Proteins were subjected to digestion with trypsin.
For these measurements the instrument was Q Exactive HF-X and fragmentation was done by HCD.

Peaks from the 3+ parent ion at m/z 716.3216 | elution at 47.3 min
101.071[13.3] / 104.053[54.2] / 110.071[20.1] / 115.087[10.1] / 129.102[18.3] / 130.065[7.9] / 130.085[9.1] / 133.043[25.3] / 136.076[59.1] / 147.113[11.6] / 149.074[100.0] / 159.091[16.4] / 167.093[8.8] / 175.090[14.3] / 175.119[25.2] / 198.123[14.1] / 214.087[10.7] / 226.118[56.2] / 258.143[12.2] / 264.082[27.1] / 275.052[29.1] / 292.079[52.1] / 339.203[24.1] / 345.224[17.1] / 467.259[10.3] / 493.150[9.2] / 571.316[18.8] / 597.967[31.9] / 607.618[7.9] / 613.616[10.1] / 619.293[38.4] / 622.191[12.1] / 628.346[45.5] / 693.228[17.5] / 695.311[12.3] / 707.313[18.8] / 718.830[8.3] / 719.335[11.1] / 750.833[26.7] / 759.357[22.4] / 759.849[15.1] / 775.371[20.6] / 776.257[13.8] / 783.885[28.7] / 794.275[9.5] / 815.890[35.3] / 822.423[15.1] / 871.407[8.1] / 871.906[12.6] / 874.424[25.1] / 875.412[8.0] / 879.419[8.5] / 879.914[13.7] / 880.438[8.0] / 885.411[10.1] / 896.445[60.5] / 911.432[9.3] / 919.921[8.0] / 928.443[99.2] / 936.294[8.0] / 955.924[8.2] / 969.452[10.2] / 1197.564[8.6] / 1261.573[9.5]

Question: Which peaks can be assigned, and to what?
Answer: 101.07 is immonium Q; 104.05 is immonium M; 110.07 is immonium H; 133.04 is immonium C(cam); 136.08 is immonium Y; 175.12 is y1; 198.12 is internal-PQ-CO; 226.12 is internal-PQ; 264.08 is a2; 292.08 is b2; 339.20 is internal-PQL; 345.22 is y3; 467.26 is internal-PQLQ; 571.32 is y5; 619.29 is y15^3; 628.35 is y6; 695.31 is y11^2; 750.83 is y12-NH3^2; 759.36 is y12^2; 783.89 is y13-CH4SO^2; 815.89 is y13^2; 822.42 is y7; 871.41 is y14-NH3^2; 871.91 is y14-NH3^2 13C; 879.91 is y14^2; 896.45 is y15-CH4SO^2; 919.92 is y15-NH3^2; 928.44 is y15^2; 969.45 is y8; 1197.56 is y10-CH4SO; 1261.57 is y10

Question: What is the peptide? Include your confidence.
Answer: MC[Carbamidomethyl]PQLQQYEM[Oxidation]H[Carbamidomethyl]GPEGLR
Reliability: fairly confident